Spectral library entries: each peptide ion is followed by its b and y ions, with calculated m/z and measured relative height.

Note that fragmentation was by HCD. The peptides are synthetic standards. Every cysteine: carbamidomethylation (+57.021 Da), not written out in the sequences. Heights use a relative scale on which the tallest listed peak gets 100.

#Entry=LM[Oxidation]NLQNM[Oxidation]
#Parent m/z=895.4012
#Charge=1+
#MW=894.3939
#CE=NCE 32
166.05 / 11% = y1,
261.13 / 40% = b2,
280.10 / 40% = y2,
375.17 / 100% = b3,
408.15 / 27% = y3,
488.25 / 45% = b4,
521.24 / 8% = y4,
616.31 / 12% = b5,
635.28 / 6% = y5

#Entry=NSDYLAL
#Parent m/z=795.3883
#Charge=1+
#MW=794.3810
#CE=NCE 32
202.08 / 100% = b2,
203.14 / 6% = y2,
317.11 / 99% = b3,
480.17 / 46% = b4,
593.26 / 11% = b5,
664.29 / 6% = b6

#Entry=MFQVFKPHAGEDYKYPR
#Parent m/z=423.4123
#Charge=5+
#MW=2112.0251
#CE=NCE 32
175.12 / 35% = y1,
218.12 / 2% = y3^2,
272.17 / 50% = y2,
279.12 / 2% = b2,
282.17 / 9% = y4^2,
363.70 / 46% = y5^2,
407.17 / 6% = b3,
412.53 / 2% = y10^3,
435.24 / 100% = y3,
444.88 / 8% = y11^3,
487.58 / 5% = y12^3,
514.25 / 9% = y8^2,
536.60 / 3% = y13^3,
549.76 / 14% = y9^2,
563.33 / 27% = y4,
569.63 / 8% = y14^3,
612.31 / 2% = y15^3,
618.29 / 22% = y10^2,
666.82 / 45% = y11^2,
726.39 / 9% = y5,
730.87 / 9% = y12^2,
804.40 / 5% = y13^2,
841.42 / 4% = y6,
1027.48 / 10% = y8,
1098.52 / 13% = y9

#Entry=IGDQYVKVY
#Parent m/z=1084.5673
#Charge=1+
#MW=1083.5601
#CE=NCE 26
286.14 / 3% = b3,
409.24 / 19% = y3,
414.20 / 6% = b4,
508.31 / 10% = y4,
577.26 / 20% = b5,
671.38 / 4% = y5,
676.33 / 40% = b6,
799.43 / 6% = y6,
804.43 / 26% = b7,
903.49 / 100% = b8,
914.46 / 2% = y7,
971.48 / 2% = y8

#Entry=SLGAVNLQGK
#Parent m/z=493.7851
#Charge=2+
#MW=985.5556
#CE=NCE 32
147.11 / 6% = y1,
201.12 / 35% = b2,
204.13 / 9% = y2,
258.14 / 22% = b3,
329.18 / 7% = b4,
329.70 / 2% = y6^2,
332.19 / 16% = y3,
428.25 / 4% = b5,
445.28 / 11% = y4,
542.29 / 4% = b6,
559.32 / 24% = y5,
658.39 / 23% = y6,
729.43 / 10% = y7,
786.45 / 100% = y8

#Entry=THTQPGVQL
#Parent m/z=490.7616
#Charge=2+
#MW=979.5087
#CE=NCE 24
132.10 / 17% = y1,
239.11 / 6% = b2,
260.16 / 42% = y2,
283.14 / 1% = b5^2,
311.65 / 26% = b6^2,
340.16 / 3% = b3,
359.23 / 2% = y3,
361.19 / 61% = b7^2,
425.21 / 25% = b8^2,
468.22 / 42% = b4,
513.30 / 33% = y5,
565.27 / 1% = b5,
622.29 / 46% = b6,
721.36 / 100% = b7,
849.42 / 39% = b8

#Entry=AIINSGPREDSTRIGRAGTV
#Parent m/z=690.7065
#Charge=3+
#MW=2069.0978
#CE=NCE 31
185.13 / 71% = b2,
298.21 / 29% = b3,
757.91 / 29% = y14^2,
786.42 / 43% = y15^2,
829.93 / 43% = y16^2,
886.95 / 100% = y17^2,
943.50 / 71% = y18^2

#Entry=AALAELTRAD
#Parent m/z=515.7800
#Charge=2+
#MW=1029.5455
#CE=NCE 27
134.04 / 4% = y1,
143.08 / 20% = b2,
205.08 / 7% = y2,
256.17 / 59% = b3,
327.20 / 19% = b4,
352.68 / 2% = y6^2,
361.18 / 13% = y3,
388.20 / 3% = y7^2,
413.74 / 5% = b8^2,
444.74 / 21% = y8^2,
449.26 / 2% = b9^2,
456.25 / 11% = b5,
462.23 / 40% = y4,
480.26 / 2% = y9^2,
569.33 / 4% = b6,
575.31 / 52% = y5,
670.38 / 1% = b7,
704.36 / 91% = y6,
775.39 / 100% = y7,
826.48 / 6% = b8,
888.48 / 21% = y8,
897.52 / 2% = b9,
959.52 / 2% = y9

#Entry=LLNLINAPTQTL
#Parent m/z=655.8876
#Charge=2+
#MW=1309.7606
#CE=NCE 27
132.10 / 34% = y1,
227.18 / 31% = b2,
233.15 / 65% = y2,
341.22 / 75% = b3,
361.21 / 11% = y3,
454.30 / 72% = b4,
559.31 / 100% = y5,
567.39 / 33% = b5,
630.35 / 38% = y6,
681.43 / 15% = b6,
744.39 / 16% = y7,
752.47 / 35% = b7,
1078.63 / 15% = b10